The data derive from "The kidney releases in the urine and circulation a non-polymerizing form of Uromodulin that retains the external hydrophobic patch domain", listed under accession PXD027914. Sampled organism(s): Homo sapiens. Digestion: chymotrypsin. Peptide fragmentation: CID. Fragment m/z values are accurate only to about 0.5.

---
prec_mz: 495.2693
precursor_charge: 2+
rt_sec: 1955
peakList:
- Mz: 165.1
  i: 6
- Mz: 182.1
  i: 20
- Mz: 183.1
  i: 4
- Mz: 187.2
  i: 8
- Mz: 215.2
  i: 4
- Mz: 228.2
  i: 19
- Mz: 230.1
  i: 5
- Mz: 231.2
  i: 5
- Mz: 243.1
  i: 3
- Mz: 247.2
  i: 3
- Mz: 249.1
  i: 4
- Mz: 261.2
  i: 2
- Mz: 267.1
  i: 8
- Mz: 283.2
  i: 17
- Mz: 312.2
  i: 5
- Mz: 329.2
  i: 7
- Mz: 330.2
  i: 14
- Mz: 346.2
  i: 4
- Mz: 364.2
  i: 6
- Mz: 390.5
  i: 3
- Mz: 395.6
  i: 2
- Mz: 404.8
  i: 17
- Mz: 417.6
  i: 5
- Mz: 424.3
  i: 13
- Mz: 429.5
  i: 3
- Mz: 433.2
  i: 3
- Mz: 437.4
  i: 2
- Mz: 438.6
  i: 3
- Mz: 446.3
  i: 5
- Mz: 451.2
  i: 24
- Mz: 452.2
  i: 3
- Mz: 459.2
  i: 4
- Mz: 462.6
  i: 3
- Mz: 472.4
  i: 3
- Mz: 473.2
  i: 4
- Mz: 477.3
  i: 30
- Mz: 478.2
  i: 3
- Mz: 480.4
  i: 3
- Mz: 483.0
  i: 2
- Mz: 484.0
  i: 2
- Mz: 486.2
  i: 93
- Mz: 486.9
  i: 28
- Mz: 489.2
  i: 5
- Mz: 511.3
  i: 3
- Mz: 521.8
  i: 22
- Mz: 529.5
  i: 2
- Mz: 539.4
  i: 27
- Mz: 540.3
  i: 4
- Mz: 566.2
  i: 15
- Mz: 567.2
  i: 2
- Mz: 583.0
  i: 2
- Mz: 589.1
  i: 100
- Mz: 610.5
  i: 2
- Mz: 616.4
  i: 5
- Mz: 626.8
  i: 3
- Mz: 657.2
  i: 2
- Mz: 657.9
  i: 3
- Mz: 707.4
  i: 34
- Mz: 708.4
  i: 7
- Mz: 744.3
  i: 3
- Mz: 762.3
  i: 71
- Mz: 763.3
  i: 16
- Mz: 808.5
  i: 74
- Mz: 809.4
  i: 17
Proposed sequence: KVPVDPATY (99%)
Modified residues: none
Formula: C46H72N10O14
Monoisotopic mass: 988.5229 Da
Precursor error: +1.1 ppm
Intensity explained: 58%
Bonds covered: 5 of 8
Measured neutral mass: 988.524 Da
Order not shown by the fragments: K1-V2, P3-V4, P6-A7
Explained peaks: 486.2 (p-18(2+)); 808.5 (b8); 762.3 (y7); 707.4 (b7); 539.4 (b5); 451.2 (y4); 182.1 (y1); 228.2 (b2); 283.2 (y2); 404.8 (b8(2+)); 809.4 (b8 isotope); 763.3 (y7 isotope); 566.2 (y5); 424.3 (b4); 708.4 (b7 isotope); 540.3 (b5 isotope); 433.2 (y4-18); 452.2 (y4 isotope); 744.3 (y7-18); 567.2 (y5 isotope)